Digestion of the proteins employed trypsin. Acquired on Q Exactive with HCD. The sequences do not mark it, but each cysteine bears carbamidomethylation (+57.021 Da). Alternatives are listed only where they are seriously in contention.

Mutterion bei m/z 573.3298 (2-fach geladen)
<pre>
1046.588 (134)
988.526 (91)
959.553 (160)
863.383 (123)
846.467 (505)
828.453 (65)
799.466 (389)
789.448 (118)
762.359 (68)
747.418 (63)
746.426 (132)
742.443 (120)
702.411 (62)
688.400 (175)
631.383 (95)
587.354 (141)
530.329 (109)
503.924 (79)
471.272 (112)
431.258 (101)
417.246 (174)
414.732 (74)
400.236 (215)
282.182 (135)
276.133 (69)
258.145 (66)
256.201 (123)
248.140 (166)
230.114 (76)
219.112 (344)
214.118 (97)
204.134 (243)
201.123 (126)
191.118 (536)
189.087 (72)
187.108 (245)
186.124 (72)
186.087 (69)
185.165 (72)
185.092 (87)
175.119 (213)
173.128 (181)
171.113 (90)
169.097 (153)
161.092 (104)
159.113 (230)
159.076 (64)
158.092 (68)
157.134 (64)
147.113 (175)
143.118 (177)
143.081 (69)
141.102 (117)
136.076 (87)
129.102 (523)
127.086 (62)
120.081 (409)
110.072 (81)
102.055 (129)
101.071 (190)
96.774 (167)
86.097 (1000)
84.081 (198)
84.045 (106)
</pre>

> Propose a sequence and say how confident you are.
VSLGTTGIGGVGK (confident, 99%)

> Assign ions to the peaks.
| m/z | ion |
|---|---|
| 84.081 | imm K-NH3 |
| 86.097 | imm L/I |
| 129.102 | y1-H2O |
| 147.113 | y1 |
| 159.113 | a2 |
| 169.097 | b2-H2O |
| 186.124 | y2-H2O |
| 187.108 | b2 |
| 204.134 | y2 |
| 214.118 | int(GGV) |
| 258.145 | int(SLG) |
| 282.182 | b3-H2O |
| 414.732 | y10-H2O^2+ |
| 417.246 | y5 |
| 471.272 | y11-H2O^2+ |
| 530.329 | y6 |
| 587.354 | y7 |
| 688.400 | y8 |
| 789.448 | y9 |
| 828.453 | y10-H2O |
| 846.467 | y10 |
| 959.553 | y11 |
| 1046.588 | y12 |

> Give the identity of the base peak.
m/z 86.097 is labelled imm L/I, which refers to the immonium ion of leucine or isoleucine.